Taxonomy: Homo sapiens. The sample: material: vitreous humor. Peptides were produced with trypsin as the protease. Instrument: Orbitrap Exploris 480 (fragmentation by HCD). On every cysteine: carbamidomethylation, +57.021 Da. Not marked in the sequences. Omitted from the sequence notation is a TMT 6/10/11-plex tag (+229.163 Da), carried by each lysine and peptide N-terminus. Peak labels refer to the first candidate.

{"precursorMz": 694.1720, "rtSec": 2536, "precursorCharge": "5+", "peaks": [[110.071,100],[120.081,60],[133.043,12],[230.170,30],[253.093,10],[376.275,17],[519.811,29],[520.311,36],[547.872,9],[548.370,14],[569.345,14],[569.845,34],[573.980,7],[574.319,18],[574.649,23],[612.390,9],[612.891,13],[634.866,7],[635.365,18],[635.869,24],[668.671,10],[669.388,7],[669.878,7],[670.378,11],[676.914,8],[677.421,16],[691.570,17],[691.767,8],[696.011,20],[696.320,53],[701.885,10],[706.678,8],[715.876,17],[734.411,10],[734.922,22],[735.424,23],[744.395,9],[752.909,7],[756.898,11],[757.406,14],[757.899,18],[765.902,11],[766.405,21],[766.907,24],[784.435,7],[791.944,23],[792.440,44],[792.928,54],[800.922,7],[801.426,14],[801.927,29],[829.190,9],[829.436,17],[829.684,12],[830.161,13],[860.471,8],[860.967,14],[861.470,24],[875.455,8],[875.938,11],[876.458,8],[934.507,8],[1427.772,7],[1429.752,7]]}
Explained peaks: nothing assigned
Sequences that fit: no reliable match
Measured neutral mass: 3465.824 Da